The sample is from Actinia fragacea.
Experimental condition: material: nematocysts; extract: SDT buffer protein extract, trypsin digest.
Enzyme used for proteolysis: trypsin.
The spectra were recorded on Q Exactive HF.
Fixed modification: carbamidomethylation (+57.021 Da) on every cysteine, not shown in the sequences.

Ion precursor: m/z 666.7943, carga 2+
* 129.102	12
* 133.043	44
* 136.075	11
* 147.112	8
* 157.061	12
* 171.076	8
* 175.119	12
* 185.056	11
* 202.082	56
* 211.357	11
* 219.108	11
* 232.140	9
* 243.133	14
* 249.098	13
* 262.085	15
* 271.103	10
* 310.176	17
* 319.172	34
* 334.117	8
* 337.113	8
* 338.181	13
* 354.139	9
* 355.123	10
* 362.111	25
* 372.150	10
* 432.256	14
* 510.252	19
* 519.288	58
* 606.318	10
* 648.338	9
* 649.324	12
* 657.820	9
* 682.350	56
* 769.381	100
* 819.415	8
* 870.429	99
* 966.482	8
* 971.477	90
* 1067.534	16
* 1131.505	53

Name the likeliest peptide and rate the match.
#1 SNCTTSYSISGR: 99%

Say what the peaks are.
m/z 175.119: y1
m/z 232.140: y2
m/z 319.172: y3
m/z 432.256: y4
m/z 519.288: y5
m/z 682.350: y6
m/z 769.381: y7
m/z 870.429: y8
m/z 971.477: y9
m/z 1131.505: y10
m/z 202.082: b2
m/z 362.111: b3
m/z 185.056: b2-NH3
m/z 334.117: a3
m/z 262.085: internal CT
m/z 133.043: Imm-C(cam)
m/z 136.075: Imm-Y